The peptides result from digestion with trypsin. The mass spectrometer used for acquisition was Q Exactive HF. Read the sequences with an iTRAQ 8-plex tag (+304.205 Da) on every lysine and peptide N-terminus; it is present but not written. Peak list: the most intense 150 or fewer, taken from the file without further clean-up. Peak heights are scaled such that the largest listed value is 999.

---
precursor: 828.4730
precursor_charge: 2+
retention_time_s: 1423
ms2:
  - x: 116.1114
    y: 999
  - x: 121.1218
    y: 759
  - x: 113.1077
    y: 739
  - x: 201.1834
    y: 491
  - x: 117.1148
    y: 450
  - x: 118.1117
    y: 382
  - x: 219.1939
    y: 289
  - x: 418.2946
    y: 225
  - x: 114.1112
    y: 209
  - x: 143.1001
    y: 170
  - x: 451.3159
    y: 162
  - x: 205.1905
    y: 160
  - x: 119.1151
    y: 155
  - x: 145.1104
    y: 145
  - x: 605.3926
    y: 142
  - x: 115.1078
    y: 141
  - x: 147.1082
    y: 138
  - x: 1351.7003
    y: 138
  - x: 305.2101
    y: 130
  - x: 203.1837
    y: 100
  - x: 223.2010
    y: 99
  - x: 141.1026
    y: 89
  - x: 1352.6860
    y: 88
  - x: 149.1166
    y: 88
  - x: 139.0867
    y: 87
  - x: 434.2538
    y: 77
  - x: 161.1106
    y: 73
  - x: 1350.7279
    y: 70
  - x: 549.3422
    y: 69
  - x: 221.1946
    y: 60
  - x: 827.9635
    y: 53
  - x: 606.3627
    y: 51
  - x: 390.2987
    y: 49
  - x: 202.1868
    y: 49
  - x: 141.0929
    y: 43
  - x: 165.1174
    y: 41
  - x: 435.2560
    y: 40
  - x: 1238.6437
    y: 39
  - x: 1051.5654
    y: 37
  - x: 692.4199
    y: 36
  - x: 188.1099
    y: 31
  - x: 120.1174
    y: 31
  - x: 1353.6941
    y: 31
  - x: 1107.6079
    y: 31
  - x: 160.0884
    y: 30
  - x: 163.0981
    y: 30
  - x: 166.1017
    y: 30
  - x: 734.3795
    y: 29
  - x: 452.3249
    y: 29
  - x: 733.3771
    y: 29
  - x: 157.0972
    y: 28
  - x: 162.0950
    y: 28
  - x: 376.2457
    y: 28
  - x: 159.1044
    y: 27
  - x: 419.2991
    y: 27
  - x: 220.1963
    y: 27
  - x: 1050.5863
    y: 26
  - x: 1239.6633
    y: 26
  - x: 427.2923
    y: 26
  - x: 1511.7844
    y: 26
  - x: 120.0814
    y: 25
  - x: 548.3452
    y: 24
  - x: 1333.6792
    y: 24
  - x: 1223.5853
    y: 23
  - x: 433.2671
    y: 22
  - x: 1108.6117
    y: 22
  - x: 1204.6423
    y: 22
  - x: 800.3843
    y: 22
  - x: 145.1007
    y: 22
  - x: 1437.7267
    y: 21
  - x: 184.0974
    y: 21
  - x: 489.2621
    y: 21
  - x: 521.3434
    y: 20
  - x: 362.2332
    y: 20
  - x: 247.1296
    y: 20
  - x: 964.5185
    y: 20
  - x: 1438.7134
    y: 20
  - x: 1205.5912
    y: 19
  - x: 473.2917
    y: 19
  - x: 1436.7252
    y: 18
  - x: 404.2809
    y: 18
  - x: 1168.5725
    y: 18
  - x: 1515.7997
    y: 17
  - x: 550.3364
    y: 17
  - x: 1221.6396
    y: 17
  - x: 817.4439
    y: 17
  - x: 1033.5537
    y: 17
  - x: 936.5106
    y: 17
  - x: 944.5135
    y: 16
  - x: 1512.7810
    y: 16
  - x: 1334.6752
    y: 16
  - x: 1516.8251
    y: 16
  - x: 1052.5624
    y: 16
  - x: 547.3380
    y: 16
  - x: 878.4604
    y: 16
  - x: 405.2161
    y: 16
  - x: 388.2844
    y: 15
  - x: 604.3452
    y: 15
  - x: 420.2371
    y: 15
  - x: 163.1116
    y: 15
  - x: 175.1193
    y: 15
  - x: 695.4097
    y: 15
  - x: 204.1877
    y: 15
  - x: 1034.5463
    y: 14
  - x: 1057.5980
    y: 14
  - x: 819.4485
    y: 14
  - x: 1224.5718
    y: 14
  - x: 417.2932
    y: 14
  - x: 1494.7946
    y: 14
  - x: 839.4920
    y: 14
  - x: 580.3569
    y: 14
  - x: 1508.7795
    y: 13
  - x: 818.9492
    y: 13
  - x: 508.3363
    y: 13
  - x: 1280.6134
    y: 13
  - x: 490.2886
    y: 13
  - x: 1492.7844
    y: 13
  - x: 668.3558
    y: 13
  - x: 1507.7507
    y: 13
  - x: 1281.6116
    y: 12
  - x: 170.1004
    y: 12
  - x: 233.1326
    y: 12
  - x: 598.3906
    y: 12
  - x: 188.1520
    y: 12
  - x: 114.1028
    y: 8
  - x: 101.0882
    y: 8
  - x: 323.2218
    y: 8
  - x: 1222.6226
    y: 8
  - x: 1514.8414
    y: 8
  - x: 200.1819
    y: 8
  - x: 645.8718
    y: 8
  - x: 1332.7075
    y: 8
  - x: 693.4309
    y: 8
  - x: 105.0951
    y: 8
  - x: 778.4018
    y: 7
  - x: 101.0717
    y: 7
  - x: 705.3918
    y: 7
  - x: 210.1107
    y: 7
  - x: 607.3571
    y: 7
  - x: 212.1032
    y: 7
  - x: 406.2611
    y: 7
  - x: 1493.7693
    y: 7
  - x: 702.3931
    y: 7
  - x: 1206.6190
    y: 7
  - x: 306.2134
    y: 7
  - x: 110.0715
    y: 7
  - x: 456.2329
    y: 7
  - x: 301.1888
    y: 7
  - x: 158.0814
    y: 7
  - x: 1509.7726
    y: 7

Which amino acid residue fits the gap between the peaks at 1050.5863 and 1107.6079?
The spacing comes out at 57.0216. That corresponds to glycine (G), residue mass 57.0215.

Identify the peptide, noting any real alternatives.
1) IMGPNFSPGK, probability 0.99

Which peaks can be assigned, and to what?
mz,ion
113.1077,reporter ion
114.1028,reporter ion
114.1112,reporter ion
115.1078,reporter ion
116.1114,reporter ion
117.1148,reporter ion
118.1117,reporter ion
119.1151,reporter ion
120.1174,reporter ion
121.1218,reporter ion
305.2101,intact tag
306.2134,intact tag isotope
390.2987,a1+
418.2946,b1+
419.2991,b1+ isotope
451.3159,y1+
508.3363,y2+
521.3434,a2+
549.3422,b2+
605.3926,y3+
606.3627,b3+
692.4199,y4+
817.4439,b5+
839.4920,y5+
936.5106,y6-NH3+
964.5185,b6+
1033.5537,b7-H2O+
1050.5863,y7+
1051.5654,b7+
1052.5624,b7+ isotope
1107.6079,y8+
1108.6117,y8+ isotope
1221.6396,y9-NH3+
1238.6437,y9+